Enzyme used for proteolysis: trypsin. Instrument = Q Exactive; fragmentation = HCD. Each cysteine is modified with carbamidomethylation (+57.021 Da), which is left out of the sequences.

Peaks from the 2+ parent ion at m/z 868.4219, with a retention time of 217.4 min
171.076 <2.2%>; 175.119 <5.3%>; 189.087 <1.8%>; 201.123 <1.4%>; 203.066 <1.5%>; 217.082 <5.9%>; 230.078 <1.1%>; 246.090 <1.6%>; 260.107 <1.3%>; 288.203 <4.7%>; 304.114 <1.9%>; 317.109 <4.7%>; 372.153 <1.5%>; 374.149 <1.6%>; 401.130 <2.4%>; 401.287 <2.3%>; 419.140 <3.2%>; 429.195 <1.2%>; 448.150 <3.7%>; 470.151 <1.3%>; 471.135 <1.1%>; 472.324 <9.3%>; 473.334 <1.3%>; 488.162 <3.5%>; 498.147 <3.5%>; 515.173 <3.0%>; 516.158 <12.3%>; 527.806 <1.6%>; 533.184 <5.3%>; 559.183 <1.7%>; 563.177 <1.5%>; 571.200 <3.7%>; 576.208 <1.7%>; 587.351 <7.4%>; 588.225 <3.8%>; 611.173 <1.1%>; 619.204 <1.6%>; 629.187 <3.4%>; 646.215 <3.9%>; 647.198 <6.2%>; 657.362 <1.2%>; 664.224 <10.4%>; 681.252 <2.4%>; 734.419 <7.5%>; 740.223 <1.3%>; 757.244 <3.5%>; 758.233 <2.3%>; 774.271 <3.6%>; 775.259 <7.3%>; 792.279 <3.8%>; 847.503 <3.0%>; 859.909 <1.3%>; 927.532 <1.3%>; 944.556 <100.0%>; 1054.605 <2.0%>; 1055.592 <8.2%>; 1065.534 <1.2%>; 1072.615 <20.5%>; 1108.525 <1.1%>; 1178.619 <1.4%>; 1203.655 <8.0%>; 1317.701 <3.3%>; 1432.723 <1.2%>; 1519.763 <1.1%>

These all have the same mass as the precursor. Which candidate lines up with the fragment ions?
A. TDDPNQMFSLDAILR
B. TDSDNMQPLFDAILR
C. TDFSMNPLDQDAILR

TDSDNMQPLFDAILR, choice B.

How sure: 0.99
Annotated peaks: 175.119: y_1, 189.087: a_2, 203.066: internal-DS, 217.082: b_2, 230.078: internal-DN, 246.090: internal-NM, 260.107: internal-MQ, 288.203: y_2, 304.114: b_3, 317.109: internal-SDN, 374.149: internal-NMQ, 401.130: b_4-H2O, 401.287: y_3, 419.140: b_4, 448.150: internal-SDNM, 472.324: y_4, 515.173: b_5-H2O, 516.158: b_5-NH3, 527.806: y_9-H2O²⁺, 533.184: b_5, 587.351: y_5, 646.215: b_6-H2O, 647.198: b_6-NH3, 657.362: internal-PLFDAI, 664.224: b_6, 734.419: y_6, 774.271: b_7-H2O, 775.259: b_7-NH3, 792.279: b_7, 847.503: y_7, 859.909: prec-NH3²⁺, 927.532: y_8-NH3, 944.556: y_8, 1054.605: y_9-H2O, 1055.592: y_9-NH3, 1072.615: y_9, 1203.655: y_10, 1317.701: y_11, 1432.723: y_12, 1519.763: y_13